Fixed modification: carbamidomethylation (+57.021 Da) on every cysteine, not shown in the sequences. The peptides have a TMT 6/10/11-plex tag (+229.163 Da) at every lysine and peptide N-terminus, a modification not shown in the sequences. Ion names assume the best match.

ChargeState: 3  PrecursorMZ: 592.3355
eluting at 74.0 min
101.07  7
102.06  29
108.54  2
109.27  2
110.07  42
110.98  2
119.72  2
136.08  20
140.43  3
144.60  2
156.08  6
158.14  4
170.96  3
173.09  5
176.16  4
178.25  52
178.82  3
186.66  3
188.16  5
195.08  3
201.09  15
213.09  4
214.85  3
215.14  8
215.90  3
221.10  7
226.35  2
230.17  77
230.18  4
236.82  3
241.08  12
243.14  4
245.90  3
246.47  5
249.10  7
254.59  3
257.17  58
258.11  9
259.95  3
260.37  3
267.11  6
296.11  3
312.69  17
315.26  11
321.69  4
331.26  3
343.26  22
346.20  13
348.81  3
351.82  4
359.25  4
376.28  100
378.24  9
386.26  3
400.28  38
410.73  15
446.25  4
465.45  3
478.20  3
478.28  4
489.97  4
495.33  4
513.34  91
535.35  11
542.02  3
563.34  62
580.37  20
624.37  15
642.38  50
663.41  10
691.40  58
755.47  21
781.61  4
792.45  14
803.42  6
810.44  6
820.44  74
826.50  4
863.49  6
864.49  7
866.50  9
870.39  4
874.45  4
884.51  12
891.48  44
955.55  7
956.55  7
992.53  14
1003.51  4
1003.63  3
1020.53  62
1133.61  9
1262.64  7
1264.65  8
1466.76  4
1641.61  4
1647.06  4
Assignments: 376.28 y1 +K | 513.34 y2 +H | 257.17 y2^2 | 642.38 y3 +E | 321.69 y3^2 | 755.47 y4 +L | 378.24 y4^2 | 884.51 y5 +E | 955.55 y6 +A | 478.28 y6^2 | 343.26 b1 +L | 400.28 b2 +G | 563.34 b3 +Y | 691.40 b4 +Q | 820.44 b5 +E | 891.48 b6 +A | 1020.53 b7 +E | 1133.61 b8 +L | 359.25 y1-NH3 | 495.33 y2-H2O | 624.37 y3-H2O | 312.69 y3-H2O^2 | 866.50 y5-H2O | 803.42 b5-NH3 | 874.45 b6-NH3 | 1003.51 b7-NH3 | 315.26 a1 | 535.35 a3 | 663.41 a4 | 792.45 a5 | 863.49 a6 | 992.53 a7 | 173.09 internal EA-CO | 201.09 internal EA | 215.14 internal EL-CO | 243.14 internal EL | 249.10 internal EH-H2O | 258.11 internal QE | 267.11 internal EH | 478.20 internal GYQE | 101.07 imm. Q | 102.06 imm. E | 110.07 imm. H | 136.08 imm. Y | 230.17 tag ion | 956.55 y6 isotope
Leading candidate: LGYQEAELEHK (confidence 0.99)
Modifications: only the fixed ones | Protein match: Putative PAS/PAC sensor protein (Dhaf_1749, B8FPY1) | Precursor neutral mass: 1773.985 Da

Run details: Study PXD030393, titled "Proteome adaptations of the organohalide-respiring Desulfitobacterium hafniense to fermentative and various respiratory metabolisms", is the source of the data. Sample source (organism): Desulfitobacterium hafniense DCB-2. Sample details: strain: DCB-2; material: cells; extract: OFF-Gel peptide fraction; fraction: 03. The enzyme used for digestion was trypsin. Measured on Orbitrap Fusion Lumos (HCD).